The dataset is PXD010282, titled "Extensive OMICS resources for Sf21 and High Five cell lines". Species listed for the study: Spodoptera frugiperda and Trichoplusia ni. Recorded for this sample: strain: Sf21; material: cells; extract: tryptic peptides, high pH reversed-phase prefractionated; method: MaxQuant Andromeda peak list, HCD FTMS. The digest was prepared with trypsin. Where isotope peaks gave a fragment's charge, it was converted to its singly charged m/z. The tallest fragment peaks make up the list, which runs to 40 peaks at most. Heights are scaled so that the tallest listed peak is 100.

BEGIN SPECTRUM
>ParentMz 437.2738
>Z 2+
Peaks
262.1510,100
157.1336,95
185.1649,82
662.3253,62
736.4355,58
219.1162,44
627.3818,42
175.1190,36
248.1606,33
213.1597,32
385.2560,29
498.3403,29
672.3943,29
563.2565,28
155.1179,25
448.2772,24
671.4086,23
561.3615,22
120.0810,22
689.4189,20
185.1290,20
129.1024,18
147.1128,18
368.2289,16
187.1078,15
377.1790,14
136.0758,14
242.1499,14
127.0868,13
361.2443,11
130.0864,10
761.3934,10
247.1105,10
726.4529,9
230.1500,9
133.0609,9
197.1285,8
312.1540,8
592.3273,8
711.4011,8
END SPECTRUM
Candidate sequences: {"ALQLSLTK": "99%"}
Mods: none
Molecular formula: C39H72N10O12
Theoretical neutral mass: 872.5331 Da
Share of listed intensity explained: 31%
Cleavages seen: 6 of 7
Organism: Spodoptera frugiperda
Order taken from the database: A1-L2
Peaks accounted for: y1-H2O (129.10) | y1-NH3 (130.09) | y1 (147.11) | a2 (157.13) | b2 (185.13) | y2-H2O (230.15) | y2 (248.16) | y3 (361.24) | y4 (448.28) | y5 (561.36) | y6-H2O (671.41) | y6-NH3 (672.39) | y6 (689.42)